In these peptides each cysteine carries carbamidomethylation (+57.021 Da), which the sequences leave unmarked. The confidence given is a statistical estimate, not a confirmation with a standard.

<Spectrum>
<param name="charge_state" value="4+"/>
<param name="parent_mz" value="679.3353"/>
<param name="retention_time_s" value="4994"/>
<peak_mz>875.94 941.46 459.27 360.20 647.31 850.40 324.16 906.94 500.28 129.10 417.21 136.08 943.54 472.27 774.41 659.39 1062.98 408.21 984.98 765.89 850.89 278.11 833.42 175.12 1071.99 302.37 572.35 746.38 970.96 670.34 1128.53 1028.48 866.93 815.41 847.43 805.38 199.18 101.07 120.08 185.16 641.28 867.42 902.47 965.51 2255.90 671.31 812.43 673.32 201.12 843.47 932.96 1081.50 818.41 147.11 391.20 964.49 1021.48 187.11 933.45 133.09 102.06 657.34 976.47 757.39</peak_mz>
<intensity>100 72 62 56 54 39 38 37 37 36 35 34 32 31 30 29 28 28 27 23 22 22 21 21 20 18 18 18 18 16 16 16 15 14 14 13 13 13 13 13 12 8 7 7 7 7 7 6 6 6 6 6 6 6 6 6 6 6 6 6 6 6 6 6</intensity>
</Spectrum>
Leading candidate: RTELM(+15.99)VSMGYTREEIQDSLVGQR
Confidence in the match: very high
Lower-ranked matches: none
Mass error: -1.6 ppm
Matched intensity: 75%
Bonds covered: 15 of 22
Source protein: Serine/threonine-protein kinase MARK2 (MARK2, Q7KZI7)
Position in protein: 328-350
Precursor neutral mass: 2713.312 Da
Stretches of unproven order: R1-L4, T11-E14, G21-Q22
Peak identities: 875.94 is y15(2+), 941.46 is y16(2+), 459.27 is y4, 360.20 is y3, 647.31 is b5, 850.40 is b14(2+), 324.16 is b5(2+), 906.94 is b15(2+), 500.28 is b4, 417.21 is b7(2+), 136.08 is immonium Y, 774.41 is y7, 659.39 is y6, 1062.98 is b18-18(2+), 408.21 is b7-18(2+), 984.98 is y17(2+), 765.89 is y13(2+), 833.42 is b7, 175.12 is y1, 1071.99 is b18(2+), 572.35 is y5, 746.38 is b6, 970.96 is b16(2+), 1128.53 is b19(2+), 1028.48 is b17(2+), 866.93 is y15-18(2+), 815.41 is b7-18, 847.43 is y14(2+), 101.07 is immonium Q, 867.42 is y15-17(2+), 902.47 is y8, 201.12 is internal-SL, 932.96 is y16-17(2+), 1021.48 is b9, 187.11 is internal-VS, 102.06 is immonium E, 976.47 is y17-17(2+), 757.39 is y7-17

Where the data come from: The sample analysed here came from Homo sapiens. Sample conditions: material: cultured breast cancer cells. Digestion was done with trypsin. Note that fragmentation was by HCD.